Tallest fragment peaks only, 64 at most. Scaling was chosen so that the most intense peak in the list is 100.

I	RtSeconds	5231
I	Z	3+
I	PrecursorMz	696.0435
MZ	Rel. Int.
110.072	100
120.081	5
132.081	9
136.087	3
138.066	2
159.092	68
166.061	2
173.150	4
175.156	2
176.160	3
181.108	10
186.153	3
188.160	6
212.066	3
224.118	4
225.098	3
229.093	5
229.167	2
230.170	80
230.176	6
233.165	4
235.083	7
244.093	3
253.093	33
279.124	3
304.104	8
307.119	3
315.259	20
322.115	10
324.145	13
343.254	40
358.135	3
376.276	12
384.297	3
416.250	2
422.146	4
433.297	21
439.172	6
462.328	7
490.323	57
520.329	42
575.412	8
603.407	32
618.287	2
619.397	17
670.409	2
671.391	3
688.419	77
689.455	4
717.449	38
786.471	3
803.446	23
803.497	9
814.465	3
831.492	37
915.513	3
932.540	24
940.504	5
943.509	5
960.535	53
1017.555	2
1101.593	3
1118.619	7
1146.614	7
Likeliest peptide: [+229.1629]-IFINNEWHDS[-18.0106]VSGK[+229.1629] (90%)
Modified residues: a TMT 6/10/11-plex tag on the N-terminus, dehydration on S10 and a TMT 6/10/11-plex tag on K14 | Chemical formula: C90[13C]8H146N22[15N]2O26 | Calculated monoisotopic mass: 2085.1049 Da | Mass error: +1.8 ppm | Backbone bonds with an ion: 13 of 13 | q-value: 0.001 | Protein: Aldehyde dehydrogenase 1A1 (ALDH1A1, P00352) | Location: 23-36 | Taxon: Homo sapiens
Peak annotations: {"110.072": "Imm-H", "120.081": "Imm-F", "159.092": "Imm-W", "225.098": "int. HD-CO", "229.093": "int. NN", "230.170": "cleaved tag", "244.093": "int. NE", "253.093": "int. HD", "304.104": "int. HDS[-18.0106]-H2O", "315.259": "a_1", "322.115": "int. HDS[-18.0106]", "324.145": "int. WH", "343.254": "b_1", "358.135": "int. NNE", "376.276": "y_1", "433.297": "y_2", "439.172": "int. WHD", "462.328": "a_2", "490.323": "b_2", "520.329": "y_3", "575.412": "a_3", "603.407": "b_3", "619.397": "y_4", "670.409": "y_5-H2O", "671.391": "y_5-NH3", "688.419": "y_5", "689.455": "a_4", "717.449": "b_4", "803.446": "y_6", "803.497": "a_5", "814.465": "b_5-NH3", "831.492": "b_5", "932.540": "a_6", "940.504": "y_7", "943.509": "b_6-NH3", "960.535": "b_6", "1118.619": "a_7", "1146.614": "b_7"}

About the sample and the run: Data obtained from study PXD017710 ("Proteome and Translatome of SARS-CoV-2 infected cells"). The material is from Homo sapiens. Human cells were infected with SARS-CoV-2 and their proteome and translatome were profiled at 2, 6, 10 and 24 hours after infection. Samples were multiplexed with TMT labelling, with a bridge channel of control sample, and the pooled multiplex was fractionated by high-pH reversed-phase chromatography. For digestion, trypsin was used. The spectra come from Q Exactive HF, and fragmentation was by HCD.